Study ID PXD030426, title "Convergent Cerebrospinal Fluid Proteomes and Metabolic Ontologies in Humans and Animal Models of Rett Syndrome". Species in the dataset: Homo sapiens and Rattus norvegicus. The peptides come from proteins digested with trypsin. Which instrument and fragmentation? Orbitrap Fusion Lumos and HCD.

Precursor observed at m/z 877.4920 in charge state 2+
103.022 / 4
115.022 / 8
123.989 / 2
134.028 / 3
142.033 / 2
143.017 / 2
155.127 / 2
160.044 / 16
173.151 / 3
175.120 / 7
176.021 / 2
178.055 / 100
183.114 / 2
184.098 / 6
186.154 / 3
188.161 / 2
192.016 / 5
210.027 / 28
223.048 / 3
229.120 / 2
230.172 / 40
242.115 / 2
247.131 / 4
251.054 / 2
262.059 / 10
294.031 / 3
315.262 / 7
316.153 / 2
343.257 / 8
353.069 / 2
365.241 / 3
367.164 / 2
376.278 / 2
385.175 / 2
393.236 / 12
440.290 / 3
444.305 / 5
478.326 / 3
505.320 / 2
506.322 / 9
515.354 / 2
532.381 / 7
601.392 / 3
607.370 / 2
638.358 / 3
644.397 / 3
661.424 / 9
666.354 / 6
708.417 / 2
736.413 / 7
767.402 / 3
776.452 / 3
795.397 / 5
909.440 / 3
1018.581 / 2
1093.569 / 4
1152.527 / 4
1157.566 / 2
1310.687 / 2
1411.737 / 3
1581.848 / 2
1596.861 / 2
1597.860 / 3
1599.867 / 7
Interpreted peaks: 175.120 y1 | 230.172 cleaved tag | 315.262 a1 | 343.257 b1 | 444.305 b2 | 515.354 y2-NH3 | 532.381 y2 | 607.370 b3 | 644.397 y3-NH3 | 661.424 y3 | 708.417 a4 | 736.413 b4 | 776.452 y4 | 1018.581 y6 | 1093.569 b7 | 1310.687 y8 | 1411.737 y9
Leading candidate: (tmt)-LTYEIEDEK(tmt)R - confident, 99%
Mods: a TMT 6/10/11-plex tag on the N-terminus and a TMT 6/10/11-plex tag on K9; Molecular formula: C72[13C]8H130N16[15N]2O25; Monoisotopic mass: 1752.9664 Da; Explained intensity: 28%; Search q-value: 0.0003